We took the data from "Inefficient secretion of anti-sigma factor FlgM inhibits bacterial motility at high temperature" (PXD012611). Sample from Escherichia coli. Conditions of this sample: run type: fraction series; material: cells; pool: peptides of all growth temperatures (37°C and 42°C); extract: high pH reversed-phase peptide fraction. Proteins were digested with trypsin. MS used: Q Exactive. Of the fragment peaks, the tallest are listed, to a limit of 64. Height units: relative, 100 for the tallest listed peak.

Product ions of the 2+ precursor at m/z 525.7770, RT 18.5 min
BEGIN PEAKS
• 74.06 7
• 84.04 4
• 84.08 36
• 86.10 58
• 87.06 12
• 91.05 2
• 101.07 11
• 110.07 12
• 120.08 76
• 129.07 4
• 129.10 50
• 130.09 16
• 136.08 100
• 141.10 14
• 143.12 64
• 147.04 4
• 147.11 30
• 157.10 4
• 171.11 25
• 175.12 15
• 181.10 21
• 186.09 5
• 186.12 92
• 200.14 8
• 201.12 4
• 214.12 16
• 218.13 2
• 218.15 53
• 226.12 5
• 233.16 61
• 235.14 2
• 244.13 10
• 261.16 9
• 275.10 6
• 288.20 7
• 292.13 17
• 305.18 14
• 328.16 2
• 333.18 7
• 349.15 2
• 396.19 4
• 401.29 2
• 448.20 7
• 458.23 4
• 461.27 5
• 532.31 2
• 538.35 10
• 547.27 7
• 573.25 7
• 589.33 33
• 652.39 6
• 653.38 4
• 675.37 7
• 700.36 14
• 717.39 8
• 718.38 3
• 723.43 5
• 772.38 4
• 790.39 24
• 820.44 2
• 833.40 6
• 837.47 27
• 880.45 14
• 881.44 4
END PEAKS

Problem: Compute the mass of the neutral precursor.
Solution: Evaluating 2 × (m/z − 1.00728) gives 1049.539 Da.

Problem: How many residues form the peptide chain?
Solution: Length: 9 residues.

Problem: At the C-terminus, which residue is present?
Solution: K = lysine.

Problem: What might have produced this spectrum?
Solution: FIDKVN(deam)DAK, firm

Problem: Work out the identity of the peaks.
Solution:
mz,ion
84.08,imm K-NH3
86.10,imm L/I
120.08,imm F
129.10,y1-H2O
130.09,y1-NH3
147.11,y1
200.14,y2-H2O
201.12,y2-NH3
218.15,y2
233.16,a2
244.13,b4-NH3++
261.16,b2
333.18,y3
448.20,y4
458.23,int(DKVN(deam))
547.27,y5
675.37,y6
700.36,b6-H2O
718.38,b6
772.38,y7-H2O
790.39,y7
833.40,b7

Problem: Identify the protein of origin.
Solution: Putative glucose-6-phosphate 1-epimerase (yeaD, P39173), residues 184 to 192.

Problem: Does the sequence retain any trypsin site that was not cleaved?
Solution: Yes: after K4 (1 in all).

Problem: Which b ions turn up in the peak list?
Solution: b2, b6 and b7.